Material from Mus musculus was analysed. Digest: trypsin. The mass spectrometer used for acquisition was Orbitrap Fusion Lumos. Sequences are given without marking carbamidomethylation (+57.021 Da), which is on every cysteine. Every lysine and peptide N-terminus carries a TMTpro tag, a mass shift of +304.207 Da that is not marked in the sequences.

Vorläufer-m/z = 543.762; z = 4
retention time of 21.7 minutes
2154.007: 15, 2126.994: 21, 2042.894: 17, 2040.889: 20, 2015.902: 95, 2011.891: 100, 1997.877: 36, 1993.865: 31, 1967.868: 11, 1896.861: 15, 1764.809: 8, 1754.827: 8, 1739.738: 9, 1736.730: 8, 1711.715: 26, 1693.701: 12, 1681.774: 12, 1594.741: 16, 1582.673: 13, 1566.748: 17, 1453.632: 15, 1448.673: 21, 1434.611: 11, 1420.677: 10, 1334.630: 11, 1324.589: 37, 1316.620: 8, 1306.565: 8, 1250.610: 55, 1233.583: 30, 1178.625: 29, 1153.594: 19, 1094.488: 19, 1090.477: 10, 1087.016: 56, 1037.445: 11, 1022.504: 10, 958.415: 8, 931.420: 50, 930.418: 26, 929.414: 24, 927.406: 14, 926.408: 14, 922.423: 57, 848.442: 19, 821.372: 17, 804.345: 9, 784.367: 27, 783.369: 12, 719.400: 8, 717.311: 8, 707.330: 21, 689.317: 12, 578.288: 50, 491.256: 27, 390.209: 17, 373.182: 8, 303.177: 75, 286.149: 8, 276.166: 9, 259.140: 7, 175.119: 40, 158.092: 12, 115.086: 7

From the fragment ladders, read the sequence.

The precursor ion (m/z 543.762, charge 4+) has a neutral mass of 2171.019 Da.

From the C-terminus, the y series, with water plus one proton (19.018) as its origin:
y1 175.119: +156.101 = R
y2 276.166: +101.047 = T
y3 390.209: +114.043 = N
y4 491.256: +101.047 = T
y5 578.288: +87.032 = S
y6 707.330: +129.042 = E
y7 821.372: +114.042 = N
y8 922.423: +101.051 = T
y9 1037.445: +115.022 = D
y11 1324.589: +287.144 = a gap that may be M + R, or T + W (this step gives no order)
y12 1453.632: +129.043 = E
y13 1582.673: +129.041 = E
y14 1711.715: +129.042 = E
Difference between MH+ and the last y ion: 460.31 = R with the terminal +304.21

b series | from N-terminus | start H+ (1.007):
b ion 719.400: +718.393 = an unread stretch
b ion 848.442: +129.042 = E
b ion 1250.610: +402.168 = an unread stretch
b ion 1594.741: +344.131 = an unread stretch
b ion 1681.774: +87.033 = S
b ion 1896.861: +215.087 = a gap that may be N + T, or Q + S (this step gives no order)
From the last b ion to the whole peptide (MH+, less water): 257.15 = a gap that may be R + T (this step gives no order)

These singly charged ions give only part of the sequence: REEE[287.144 Da]DTNESTNTR.

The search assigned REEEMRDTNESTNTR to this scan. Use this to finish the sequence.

287.144 = MR (calculated 287.142)
Calculated mass 2171.020 Da; observed 2171.019 Da.

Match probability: 99%
Fragment ions: 175.119 -> y1 +R; 276.166 -> y2 +T; 390.209 -> y3 +N; 491.256 -> y4 +T; 578.288 -> y5 +S; 707.330 -> y6 +E; 821.372 -> y7 +N; 922.423 -> y8 +T; 1037.445 -> y9 +D; 1324.589 -> y11 +MR; 1453.632 -> y12 +E; 1582.673 -> y13 +E; 1711.715 -> y14 +E; 719.400 -> b3 +REE; 848.442 -> b4 +E; 1250.610 -> b7 +MRD; 1594.741 -> b10 +TNE; 1681.774 -> b11 +S; 1896.861 -> b13 +TN; 158.092 -> y1-NH3; 259.140 -> y2-NH3; 373.182 -> y3-NH3; 689.317 -> y6-H2O; 804.345 -> y7-NH3; 1693.701 -> y14-H2O; 1233.583 -> b7-NH3; 1334.630 -> b8-NH3; 1448.673 -> b9-NH3; 1764.809 -> b12-H2O; 1566.748 -> a10